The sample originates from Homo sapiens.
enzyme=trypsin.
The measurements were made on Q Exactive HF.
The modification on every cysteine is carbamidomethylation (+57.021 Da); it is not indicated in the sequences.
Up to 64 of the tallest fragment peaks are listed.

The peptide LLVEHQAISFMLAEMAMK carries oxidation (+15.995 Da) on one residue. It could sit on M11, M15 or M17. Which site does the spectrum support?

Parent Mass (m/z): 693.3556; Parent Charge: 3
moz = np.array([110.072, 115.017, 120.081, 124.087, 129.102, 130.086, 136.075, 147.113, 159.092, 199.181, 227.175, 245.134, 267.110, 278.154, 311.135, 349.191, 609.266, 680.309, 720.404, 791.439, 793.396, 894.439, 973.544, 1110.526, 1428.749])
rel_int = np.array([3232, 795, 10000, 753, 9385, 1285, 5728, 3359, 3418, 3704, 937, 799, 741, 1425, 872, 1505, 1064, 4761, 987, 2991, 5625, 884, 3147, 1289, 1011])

The assignment to M11 agrees with y(6) at 680.309 and y(7) at 793.396, while the assignment to M15 does not. Compatible with y(3) at 349.191, y(6) at 680.309 and y(7) at 793.396: M11. Not compatible: M17. Modified at M11: LLVEHQAISFM[Oxidation]LAEMAMK.

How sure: confident, 99%
What each peak is:
110.072  Imm-H
120.081  Imm-F
129.102  y(1)-H2O
130.086  y(1)-NH3
147.113  y(1)
199.181  a(2)
227.175  b(2)
267.110  int(EH)
278.154  y(2)
349.191  y(3)
680.309  y(6)
720.404  b(6)
791.439  b(7)
793.396  y(7)
973.544  b(9)-H2O
1110.526  y(10)-CH4SO